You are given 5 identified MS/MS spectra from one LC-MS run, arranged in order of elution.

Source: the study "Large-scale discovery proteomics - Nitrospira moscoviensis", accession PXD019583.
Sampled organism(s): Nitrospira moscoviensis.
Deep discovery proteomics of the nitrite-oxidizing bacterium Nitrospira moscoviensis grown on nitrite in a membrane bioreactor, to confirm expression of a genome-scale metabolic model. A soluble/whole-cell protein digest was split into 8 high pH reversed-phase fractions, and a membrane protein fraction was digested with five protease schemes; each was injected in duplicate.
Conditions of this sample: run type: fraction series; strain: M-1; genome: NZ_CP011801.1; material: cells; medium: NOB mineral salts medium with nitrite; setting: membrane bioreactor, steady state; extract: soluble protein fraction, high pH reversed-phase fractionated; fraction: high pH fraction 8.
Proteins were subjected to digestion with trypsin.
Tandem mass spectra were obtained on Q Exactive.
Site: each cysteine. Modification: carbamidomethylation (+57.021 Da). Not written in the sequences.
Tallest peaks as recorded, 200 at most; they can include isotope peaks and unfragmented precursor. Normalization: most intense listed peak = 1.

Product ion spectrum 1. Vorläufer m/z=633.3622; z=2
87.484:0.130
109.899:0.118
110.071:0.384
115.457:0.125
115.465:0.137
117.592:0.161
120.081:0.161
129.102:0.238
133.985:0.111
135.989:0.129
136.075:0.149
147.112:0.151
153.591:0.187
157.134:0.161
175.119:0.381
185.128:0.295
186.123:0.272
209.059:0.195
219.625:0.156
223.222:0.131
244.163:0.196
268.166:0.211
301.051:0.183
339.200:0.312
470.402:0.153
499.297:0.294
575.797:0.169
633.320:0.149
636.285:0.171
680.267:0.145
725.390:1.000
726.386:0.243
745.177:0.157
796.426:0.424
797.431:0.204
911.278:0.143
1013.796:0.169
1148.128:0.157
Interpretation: LAATLAPEPAGVR (90%)
Cleavages seen: 5 of 12
Residues whose order the peaks leave open: L1-A2, A3-L5, P7-E8, P9-V12
Interpreted peaks: 175.119 -> y1; 499.297 -> y5; 725.390 -> y7; 796.426 -> y8; 185.128 -> b2; 339.200 -> b4-H2O; 157.134 -> a2; 726.386 -> y7 M+1; 797.431 -> y8 M+1

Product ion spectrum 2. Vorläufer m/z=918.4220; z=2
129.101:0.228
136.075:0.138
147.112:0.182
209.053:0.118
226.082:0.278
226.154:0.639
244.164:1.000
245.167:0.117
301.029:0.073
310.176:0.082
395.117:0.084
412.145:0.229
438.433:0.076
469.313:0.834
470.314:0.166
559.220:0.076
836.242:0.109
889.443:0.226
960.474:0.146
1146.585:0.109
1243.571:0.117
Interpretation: QNEGFNWASMSDPKPK (90%)
Cleavages seen: 5 of 15
Residues whose order the peaks leave open: Q1-W7, S9-D12, P13-K14
Interpreted peaks: 147.112 -> y1; 244.164 -> y2; 469.313 -> y4; 889.443 -> y8; 960.474 -> y9; 129.101 -> y1-H2O; 226.154 -> y2-H2O; 1243.571 -> y11-NH3; 226.082 -> b2-NH3; 412.145 -> b4-NH3; 559.220 -> b5-NH3; 245.167 -> y2 M+1; 470.314 -> y4 M+1

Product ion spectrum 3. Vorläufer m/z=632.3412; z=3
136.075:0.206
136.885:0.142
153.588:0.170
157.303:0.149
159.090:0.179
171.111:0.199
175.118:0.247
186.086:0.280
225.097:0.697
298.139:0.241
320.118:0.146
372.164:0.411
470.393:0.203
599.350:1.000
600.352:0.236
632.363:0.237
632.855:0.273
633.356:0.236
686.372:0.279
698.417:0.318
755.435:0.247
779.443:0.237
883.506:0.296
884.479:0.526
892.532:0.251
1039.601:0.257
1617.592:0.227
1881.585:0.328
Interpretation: RLTLDVGQQPTPEALEK (90%)
Cleavages seen: 6 of 16
Residues whose order the peaks leave open: R1-D5, P10-T11, P12-K17
Interpreted peaks: 686.372 -> y6; 884.479 -> y8; 599.350 -> b5; 698.417 -> b6; 755.435 -> b7; 883.506 -> b8; 298.139 -> internal PEA; 600.352 -> b5 M+1

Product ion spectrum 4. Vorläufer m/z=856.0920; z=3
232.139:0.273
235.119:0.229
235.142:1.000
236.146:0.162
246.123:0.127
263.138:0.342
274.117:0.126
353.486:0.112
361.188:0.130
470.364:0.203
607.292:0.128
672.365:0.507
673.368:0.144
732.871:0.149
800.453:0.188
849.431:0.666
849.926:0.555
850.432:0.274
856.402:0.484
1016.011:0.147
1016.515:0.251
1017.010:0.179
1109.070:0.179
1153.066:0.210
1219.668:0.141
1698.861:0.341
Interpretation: YVSWGYLPHEDKYQKPTIEGR (90%)
Cleavages seen: 9 of 20
Residues whose order the peaks leave open: Y1-V2, G5-L7, P8-D11, K12-Q14, P16-I18, G20-R21
Interpreted peaks: 232.139 -> y2; 361.188 -> y3; 672.365 -> y6; 800.453 -> y7; 1219.668 -> y10; 849.431 -> y14++; 1016.011 -> y17++; 1109.070 -> y18++; 263.138 -> b2; 235.142 -> a2; 235.119 -> internal PH; 246.123 -> internal SW-CO; 274.117 -> internal SW; 236.146 -> a2 M+1; 673.368 -> y6 M+1; 849.926 -> y14++ M+1; 850.432 -> y14++ M+2; 1016.515 -> y17++ M+1; 1017.010 -> y17++ M+2

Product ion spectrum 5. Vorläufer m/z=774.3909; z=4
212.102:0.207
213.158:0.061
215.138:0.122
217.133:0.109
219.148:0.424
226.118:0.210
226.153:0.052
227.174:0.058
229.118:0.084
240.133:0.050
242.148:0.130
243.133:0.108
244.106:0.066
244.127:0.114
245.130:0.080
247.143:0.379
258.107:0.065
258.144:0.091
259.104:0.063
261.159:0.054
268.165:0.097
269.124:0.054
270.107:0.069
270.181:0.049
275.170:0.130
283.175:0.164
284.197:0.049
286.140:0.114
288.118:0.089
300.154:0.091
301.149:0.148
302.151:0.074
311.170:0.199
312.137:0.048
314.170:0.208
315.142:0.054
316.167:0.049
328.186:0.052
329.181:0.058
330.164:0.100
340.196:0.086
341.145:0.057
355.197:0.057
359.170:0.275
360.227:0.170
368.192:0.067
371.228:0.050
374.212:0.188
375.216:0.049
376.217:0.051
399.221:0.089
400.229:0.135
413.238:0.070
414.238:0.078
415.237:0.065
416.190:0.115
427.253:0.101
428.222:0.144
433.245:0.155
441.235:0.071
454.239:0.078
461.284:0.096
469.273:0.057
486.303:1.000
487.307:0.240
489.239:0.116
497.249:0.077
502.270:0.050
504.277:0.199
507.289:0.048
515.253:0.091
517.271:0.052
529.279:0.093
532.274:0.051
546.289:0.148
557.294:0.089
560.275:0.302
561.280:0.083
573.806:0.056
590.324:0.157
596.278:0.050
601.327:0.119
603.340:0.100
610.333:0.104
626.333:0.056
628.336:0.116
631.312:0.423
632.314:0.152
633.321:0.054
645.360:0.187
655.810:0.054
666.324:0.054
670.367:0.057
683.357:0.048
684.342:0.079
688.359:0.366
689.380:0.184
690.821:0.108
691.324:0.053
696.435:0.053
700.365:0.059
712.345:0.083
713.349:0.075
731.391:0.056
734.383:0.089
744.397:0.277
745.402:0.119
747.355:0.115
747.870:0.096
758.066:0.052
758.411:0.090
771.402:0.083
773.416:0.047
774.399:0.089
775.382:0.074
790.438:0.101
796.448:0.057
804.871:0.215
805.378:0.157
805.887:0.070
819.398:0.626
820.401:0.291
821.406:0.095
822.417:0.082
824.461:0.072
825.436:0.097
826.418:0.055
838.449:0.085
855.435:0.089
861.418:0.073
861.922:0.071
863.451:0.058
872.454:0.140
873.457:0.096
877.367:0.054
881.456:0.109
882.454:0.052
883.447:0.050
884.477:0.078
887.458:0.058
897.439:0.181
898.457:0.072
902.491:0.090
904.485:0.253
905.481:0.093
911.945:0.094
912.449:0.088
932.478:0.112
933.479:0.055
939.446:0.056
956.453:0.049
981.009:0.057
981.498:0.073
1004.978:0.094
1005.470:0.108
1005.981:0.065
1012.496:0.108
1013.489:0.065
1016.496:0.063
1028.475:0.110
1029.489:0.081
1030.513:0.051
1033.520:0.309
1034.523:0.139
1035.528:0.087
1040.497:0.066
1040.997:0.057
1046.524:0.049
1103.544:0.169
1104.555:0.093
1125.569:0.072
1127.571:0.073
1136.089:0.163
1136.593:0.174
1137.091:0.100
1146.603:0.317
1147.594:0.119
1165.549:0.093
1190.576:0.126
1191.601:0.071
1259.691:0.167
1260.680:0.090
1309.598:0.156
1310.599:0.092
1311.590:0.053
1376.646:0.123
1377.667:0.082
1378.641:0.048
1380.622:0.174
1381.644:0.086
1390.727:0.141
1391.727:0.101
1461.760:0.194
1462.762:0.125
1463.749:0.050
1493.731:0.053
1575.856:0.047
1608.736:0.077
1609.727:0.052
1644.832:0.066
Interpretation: VFIVDAISGLAGETIDIAGSHMYMVAGTAGK (99%)
Cleavages seen: 22 of 30
Residues whose order the peaks leave open: V1-F2, V4-A6, I7-S8, G12-E13, G19-S20, A29-K31
Interpreted peaks: 275.170 -> y3; 376.217 -> y4; 433.245 -> y5; 504.277 -> y6; 603.340 -> y7; 734.383 -> y8; 897.439 -> y9; 1028.475 -> y10; 1165.549 -> y11; 1309.598 -> y13; 1380.622 -> y14; 690.821 -> y14++; 1493.731 -> y15; 747.355 -> y15++; 1608.736 -> y16; 804.871 -> y16++; 861.418 -> y17++; 911.945 -> y18++; 1004.978 -> y20++; 1040.497 -> y21++; 1125.569 -> y23++; 247.143 -> b2; 360.227 -> b3; 645.360 -> b6; 902.491 -> b9; 258.144 -> y3-NH3; 244.127 -> y6-NH3++; 884.477 -> b9-H2O; 219.148 -> a2; 242.148 -> internal GLA; 258.107 -> internal AGE; 270.107 -> internal GET-H2O; 286.140 -> internal VDA; 288.118 -> internal GET; 300.154 -> internal DAI; 301.149 -> internal AGTA; 302.151 -> internal MVA; 328.186 -> internal IVD; 329.181 -> internal AISG; 330.164 -> internal TID; 371.228 -> internal ISGL; 399.221 -> internal IVDA; 413.238 -> internal IDIA; 691.324 -> y14++ M+1; 805.378 -> y16++ M+1; 861.922 -> y17++ M+1; 912.449 -> y18++ M+1; 1040.997 -> y21++ M+1; 1310.599 -> y13 M+1; 1609.727 -> y16 M+1